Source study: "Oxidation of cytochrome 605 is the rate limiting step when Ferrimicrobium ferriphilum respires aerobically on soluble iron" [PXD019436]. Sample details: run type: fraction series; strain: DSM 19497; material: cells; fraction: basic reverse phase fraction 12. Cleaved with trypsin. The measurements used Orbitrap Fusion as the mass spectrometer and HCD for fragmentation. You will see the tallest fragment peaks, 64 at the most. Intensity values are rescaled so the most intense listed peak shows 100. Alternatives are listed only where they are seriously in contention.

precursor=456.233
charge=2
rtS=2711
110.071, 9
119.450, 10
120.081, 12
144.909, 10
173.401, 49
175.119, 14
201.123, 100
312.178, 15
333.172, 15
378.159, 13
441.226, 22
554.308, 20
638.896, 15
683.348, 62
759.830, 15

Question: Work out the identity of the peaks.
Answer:
y1 +R 175.12
y2 +H 312.18
y3 +E 441.23
y4 +I 554.31
y5 +E 683.35
y5-H2O++ 333.17
a2 201.12
immonium H 110.07

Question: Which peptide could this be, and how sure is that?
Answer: DIEIEHR [firm]

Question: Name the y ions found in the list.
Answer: y1, y2, y3, y4 and y5.

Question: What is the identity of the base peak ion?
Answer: For m/z 201.123, the assignment is a2: the first 2 residues (DI), charge 1+, minus CO.